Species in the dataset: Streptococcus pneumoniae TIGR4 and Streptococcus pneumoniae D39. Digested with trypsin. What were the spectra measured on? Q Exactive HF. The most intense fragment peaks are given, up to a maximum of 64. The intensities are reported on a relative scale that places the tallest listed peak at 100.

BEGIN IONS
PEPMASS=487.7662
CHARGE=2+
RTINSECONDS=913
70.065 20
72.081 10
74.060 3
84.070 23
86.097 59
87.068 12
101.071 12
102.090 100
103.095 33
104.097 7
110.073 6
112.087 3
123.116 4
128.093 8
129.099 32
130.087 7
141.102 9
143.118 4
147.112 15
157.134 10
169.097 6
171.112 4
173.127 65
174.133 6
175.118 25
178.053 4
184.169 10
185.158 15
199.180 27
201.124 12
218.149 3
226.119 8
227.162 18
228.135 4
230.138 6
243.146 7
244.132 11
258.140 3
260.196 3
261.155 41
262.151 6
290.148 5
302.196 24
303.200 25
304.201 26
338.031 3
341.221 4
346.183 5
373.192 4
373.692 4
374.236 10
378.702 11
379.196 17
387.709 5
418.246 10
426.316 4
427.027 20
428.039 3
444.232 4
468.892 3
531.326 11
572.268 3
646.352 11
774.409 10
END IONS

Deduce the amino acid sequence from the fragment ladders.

The precursor ion (m/z 487.7662, charge 2+) has a neutral mass of 973.518 Da.

y ions read from the C-terminal end; the starting point is water plus a proton (19.018):
y1 175.118: +156.100 = R
y2 290.148: +115.030 = D
y3 418.246: +128.098 = K
y4 531.326: +113.080 = L/I
y5 646.352: +115.026 = D
y6 774.409: +128.057 = Q
Gap between the last y ion and the whole peptide (MH+): 200.12 = a gap (could be L/I + S, or T + V, in either order)

Putting the steps together: <gap 200.12>QDLKDR. This is not a full sequence. Leu and Ile weigh the same, so both are written L.

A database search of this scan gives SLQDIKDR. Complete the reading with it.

Gap 200.12 -> SL (200.116)
The peptide's calculated mass is 973.519 Da.

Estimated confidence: 99%
Peaks accounted for:
immonium L/I: 86.097
immonium Q: 101.071
immonium R-NH3: 112.087
a2+: 173.127
y1+: 175.118
b2+: 201.124
y2+: 290.148
y6-H2O++: 378.702
y6-NH3++: 379.196
y6++: 387.709
y3+: 418.246
y4+: 531.326
y5+: 646.352
y6+: 774.409